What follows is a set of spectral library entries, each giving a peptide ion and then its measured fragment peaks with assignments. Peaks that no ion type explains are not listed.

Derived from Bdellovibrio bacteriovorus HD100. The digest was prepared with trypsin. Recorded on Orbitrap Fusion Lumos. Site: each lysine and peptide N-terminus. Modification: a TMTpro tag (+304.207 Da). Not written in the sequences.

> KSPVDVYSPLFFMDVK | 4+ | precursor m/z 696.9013
120.081 = 58.2% (Imm-F)
211.144 = 7.2% (int(PL))
247.074 = 5.0% (int(MD))
267.149 = 9.1% (int(FF-CO))
295.143 = 7.2% (int(FF))
305.213 = 7.6% (tag ion)
358.211 = 6.8% (int(PLF))
394.142 = 8.8% (int(FMD))
412.777 = 8.8% (b_2++)
451.319 = 97.2% (y_1)
510.838 = 19.3% (b_4++)
550.388 = 42.9% (y_2)
568.351 = 99.7% (b_5++)
617.885 = 78.2% (b_6++)
665.414 = 60.2% (y_3)
699.417 = 57.0% (b_7++)
733.928 = 96.0% (b_8-H2O++)
742.932 = 100.0% (b_8++)
782.450 = 10.7% (b_9-H2O++)
791.458 = 11.9% (b_9++)
796.455 = 24.6% (y_4)
824.541 = 3.8% (b_2)
848.001 = 58.6% (b_10++)
921.540 = 9.9% (b_11++)
943.522 = 13.3% (y_5)
1090.588 = 3.4% (y_6)
1135.692 = 5.8% (b_5)
1234.772 = 3.2% (b_6)
Estimated confidence: almost certain